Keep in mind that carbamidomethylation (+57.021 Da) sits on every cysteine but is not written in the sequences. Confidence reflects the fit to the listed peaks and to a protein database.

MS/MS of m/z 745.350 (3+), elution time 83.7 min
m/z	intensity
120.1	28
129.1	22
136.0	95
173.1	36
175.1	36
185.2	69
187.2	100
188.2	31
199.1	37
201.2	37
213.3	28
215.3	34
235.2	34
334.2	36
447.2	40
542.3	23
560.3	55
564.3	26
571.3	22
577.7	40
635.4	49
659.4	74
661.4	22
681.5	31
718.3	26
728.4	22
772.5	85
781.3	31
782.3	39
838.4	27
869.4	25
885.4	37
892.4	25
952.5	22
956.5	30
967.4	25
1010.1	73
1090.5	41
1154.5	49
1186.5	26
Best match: GM(+15.99)EIEYVELPTSSFAEM(+15.99)IR - 99%
Modifications: oxidation on M2 and oxidation on M17 | Molecular formula: C97H152N22O34S2 | Calculated mass: 2233.0283 Da | Matched intensity: 36% | Bonds covered: 11 of 18 | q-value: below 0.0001 | From protein: Uncharacterized protein (SPN3US_0135, G5DEM8) | Residues: 85-103 | Organism: Salmonella phage
Annotated peaks: [(136.0, "imm Y"), (1154.5, "y10"), (635.4, "y5"), (447.2, "b4"), (577.7, "y10^2+"), (782.3, "y6"), (175.1, "y1"), (334.2, "b3"), (956.5, "y8"), (120.1, "imm F"), (838.4, "b7"), (718.3, "b13-H2O^2+ or b13-NH3^2+"), (564.3, "y4"), (869.4, "y7"), (967.4, "b8")]

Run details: Species of origin: Salmonella phage SPN3US. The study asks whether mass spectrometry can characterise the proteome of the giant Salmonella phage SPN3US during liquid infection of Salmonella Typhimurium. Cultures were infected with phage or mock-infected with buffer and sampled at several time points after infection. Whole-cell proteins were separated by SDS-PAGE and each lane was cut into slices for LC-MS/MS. Experimental condition: material: cells; medium: M9CA medium with glucose. Protease for the digest: trypsin. Tandem mass spectra were obtained on Orbitrap Fusion Lumos. MS2 resolution: low (0.5 m/z tolerance).